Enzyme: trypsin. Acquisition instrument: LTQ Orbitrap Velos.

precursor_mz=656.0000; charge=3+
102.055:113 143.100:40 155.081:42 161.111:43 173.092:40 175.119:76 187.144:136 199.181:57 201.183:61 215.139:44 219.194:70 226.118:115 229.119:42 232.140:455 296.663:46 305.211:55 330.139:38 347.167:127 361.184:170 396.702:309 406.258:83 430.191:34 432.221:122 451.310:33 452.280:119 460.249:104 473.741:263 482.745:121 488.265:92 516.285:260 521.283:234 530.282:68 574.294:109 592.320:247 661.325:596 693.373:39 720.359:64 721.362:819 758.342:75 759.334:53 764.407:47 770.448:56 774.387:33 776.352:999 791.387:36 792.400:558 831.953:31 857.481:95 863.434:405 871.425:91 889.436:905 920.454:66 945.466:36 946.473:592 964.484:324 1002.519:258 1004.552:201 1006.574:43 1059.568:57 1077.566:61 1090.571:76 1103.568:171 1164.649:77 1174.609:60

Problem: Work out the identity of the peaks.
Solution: imm. E = 102.055, internal AT-H2O = 155.081, internal AT = 173.092, y1 = 175.119, internal TL-CO = 187.144, internal TL = 215.139, internal LD = 229.119, y2 = 232.140, whole tag = 305.211, y3-NH3 = 330.139, y3 = 347.167, b1 = 406.258, internal LDSN = 430.191, y4 = 460.249, b2 = 521.283, y5 = 574.294, b3 = 592.320, y6 = 661.325, a4 = 693.373, b4 = 721.362, y7-H2O = 758.342, y7-NH3 = 759.334, a5 = 764.407, b5-H2O = 774.387, y7 = 776.352, b5 = 792.400, b6 = 863.434, y8-H2O = 871.425, y8 = 889.436, b7-H2O = 946.473, b7 = 964.484, y9 = 1002.519, b8-H2O = 1059.568, b8 = 1077.566, y10 = 1103.568, y11 = 1174.609

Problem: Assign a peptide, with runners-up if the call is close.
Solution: (+304.21)-TDAEAATLLDSNIDGR
Conf.: very strong

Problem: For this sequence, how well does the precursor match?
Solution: By calculation the m/z is 656.0059, which means an error of -8.9 ppm.